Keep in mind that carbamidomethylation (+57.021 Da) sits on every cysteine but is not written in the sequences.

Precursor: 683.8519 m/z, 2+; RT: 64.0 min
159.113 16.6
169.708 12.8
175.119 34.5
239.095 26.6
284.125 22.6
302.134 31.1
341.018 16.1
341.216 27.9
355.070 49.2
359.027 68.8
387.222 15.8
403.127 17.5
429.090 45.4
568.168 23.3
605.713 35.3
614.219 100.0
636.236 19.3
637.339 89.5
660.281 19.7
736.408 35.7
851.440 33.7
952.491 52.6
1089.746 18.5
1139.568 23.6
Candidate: VSDLTDVPHVER - 99%
Mass error: +0.3 ppm
Intensity explained: 38%
Cleavages seen: 6 of 11
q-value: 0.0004
Neutral mass: 1365.689 Da
Order not fixed by the main ion series: V1-D3, P8-E11
Annotation: 175.119 y1; 637.339 y5; 736.408 y6; 851.440 y7; 952.491 y8; 302.134 b3; 284.125 b3-H2O; 159.113 a2

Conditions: This sample is of Aquifex aeolicus origin. Protein digestion was performed with trypsin. Tandem mass spectra were obtained on Q Exactive by means of HCD fragmentation.